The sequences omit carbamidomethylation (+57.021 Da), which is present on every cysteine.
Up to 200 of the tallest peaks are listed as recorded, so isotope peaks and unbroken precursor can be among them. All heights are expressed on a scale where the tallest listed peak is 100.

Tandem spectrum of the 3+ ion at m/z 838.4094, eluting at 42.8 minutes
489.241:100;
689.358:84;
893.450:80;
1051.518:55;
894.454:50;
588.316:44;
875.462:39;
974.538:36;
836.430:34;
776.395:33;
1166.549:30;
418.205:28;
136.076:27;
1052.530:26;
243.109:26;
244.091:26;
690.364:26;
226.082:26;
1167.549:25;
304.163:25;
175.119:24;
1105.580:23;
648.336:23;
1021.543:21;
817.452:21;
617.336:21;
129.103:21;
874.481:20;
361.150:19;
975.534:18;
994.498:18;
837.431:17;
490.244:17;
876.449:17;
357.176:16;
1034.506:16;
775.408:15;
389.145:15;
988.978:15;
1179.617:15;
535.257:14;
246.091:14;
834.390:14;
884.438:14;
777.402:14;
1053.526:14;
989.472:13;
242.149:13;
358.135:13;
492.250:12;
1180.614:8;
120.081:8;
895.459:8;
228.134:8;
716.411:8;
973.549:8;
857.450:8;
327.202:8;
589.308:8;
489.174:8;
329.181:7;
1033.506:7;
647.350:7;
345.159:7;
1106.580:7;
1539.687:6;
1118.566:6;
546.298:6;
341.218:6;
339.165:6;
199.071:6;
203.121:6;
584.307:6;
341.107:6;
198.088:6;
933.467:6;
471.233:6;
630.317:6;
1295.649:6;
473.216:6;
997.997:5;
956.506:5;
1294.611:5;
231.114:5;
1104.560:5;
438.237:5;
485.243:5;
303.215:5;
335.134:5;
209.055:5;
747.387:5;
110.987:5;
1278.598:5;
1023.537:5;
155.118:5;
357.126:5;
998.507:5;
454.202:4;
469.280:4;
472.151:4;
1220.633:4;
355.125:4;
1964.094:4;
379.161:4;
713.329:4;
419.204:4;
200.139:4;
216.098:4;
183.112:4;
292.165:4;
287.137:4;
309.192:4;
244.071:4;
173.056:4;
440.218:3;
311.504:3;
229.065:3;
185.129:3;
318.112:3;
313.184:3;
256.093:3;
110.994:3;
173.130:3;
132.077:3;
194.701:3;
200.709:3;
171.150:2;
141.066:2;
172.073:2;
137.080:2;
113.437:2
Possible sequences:
#1 KYN[Deamidated]GAIQVVMNQDGTGFTVANER: confident, 99%
Monoisotopic mass: 2512.2016 Da
Error: +1.9 ppm
Backbone bonds with an ion: 19 of 22
Observed mass: 2512.206 Da
Assignments: F immonium at 120.081; Y immonium at 136.076; Y immonium iso1 at 137.080; internal N[Deamidated]G at 173.056; y1+ at 175.119; internal AI at 185.129; internal GTG-H2O at 198.088; internal QV-CO at 200.139; internal GTG at 216.098; internal QV at 228.134; internal IQ at 242.149; internal NQ at 243.109; internal QD at 244.091; internal MN at 246.091; y2-NH3+ at 287.137; b2+ at 292.165; y2+ at 304.163; internal QVV at 327.202; internal IQV at 341.218; internal VMN at 345.159; internal N[Deamidated]GAI at 357.176; internal NQD at 358.135; y3+ at 418.205; y3+ iso1 at 419.204; b8++ at 438.237; y4-H2O+ at 471.233; internal VMNQ at 473.216; internal MNQD at 489.174; y4+ at 489.241; y4+ iso1 at 490.244; b5+ at 535.257; y5+ at 588.316; b6+ at 648.336; y6+ at 689.358; y6+ iso1 at 690.364; b7+ at 776.395; b7+ iso1 at 777.402; y7+ at 836.430; y7+ iso1 at 837.431; b8-H2O+ at 857.450; b8+ at 875.462; y8+ at 893.450; y8+ iso1 at 894.454; y8+ iso2 at 895.459; b9+ at 974.538; b9+ iso1 at 975.534; y9+ at 994.498; y10-H2O+ at 1033.506; y10-NH3+ at 1034.506; y10+ at 1051.518; y10+ iso1 at 1052.530; y10+ iso2 at 1053.526; b10+ at 1105.580; b10+ iso1 at 1106.580; y11+ at 1166.549; y11+ iso1 at 1167.549; y12+ at 1294.611; y14+ at 1539.687

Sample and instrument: Organism of origin: Homo sapiens. The proteins underwent trypsin digestion. These are HCD spectra.